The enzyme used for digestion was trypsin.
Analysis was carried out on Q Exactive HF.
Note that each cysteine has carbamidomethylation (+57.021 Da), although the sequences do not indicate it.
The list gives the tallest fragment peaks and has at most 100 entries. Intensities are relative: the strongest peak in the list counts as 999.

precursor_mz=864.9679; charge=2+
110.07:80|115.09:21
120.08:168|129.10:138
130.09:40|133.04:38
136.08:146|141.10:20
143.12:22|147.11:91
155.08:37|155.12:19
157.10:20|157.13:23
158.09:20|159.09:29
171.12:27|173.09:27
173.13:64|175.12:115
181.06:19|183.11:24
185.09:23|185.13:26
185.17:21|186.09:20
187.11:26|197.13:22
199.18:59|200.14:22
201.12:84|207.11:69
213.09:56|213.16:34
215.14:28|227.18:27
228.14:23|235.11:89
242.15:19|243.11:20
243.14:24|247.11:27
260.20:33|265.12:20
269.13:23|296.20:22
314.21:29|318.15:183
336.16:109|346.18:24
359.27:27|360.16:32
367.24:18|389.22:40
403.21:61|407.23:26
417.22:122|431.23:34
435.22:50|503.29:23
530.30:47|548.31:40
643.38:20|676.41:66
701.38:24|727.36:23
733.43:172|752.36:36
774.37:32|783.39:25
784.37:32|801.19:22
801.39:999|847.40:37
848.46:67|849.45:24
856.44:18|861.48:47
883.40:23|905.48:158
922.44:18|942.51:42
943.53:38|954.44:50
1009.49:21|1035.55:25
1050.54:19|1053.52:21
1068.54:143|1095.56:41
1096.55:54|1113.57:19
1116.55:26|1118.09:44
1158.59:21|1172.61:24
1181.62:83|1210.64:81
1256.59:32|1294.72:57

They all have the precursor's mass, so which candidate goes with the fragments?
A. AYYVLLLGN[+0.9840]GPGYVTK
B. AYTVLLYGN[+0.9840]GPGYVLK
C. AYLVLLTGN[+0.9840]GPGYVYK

Candidate B. Matched b and y fragment ions: 2 for A, 15 for B and 2 for C.

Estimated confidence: very strong, 99%
Ions assigned:
129.10 y1-H2O
130.09 y1-NH3
136.08 Imm-Y
147.11 y1
207.11 a2
235.11 b2
260.20 y2
296.20 int TVL-H2O
314.21 int TVL
318.15 b3-H2O
336.16 b3
359.27 y3
407.23 a4
417.22 b4-H2O
435.22 b4
530.30 b5-H2O
548.31 b5
643.38 b6-H2O
676.41 y6
733.43 y7
848.46 y8
856.44 precursor-NH3++
905.48 y9
1053.52 b10
1068.54 y10
1181.62 y11
1294.72 y12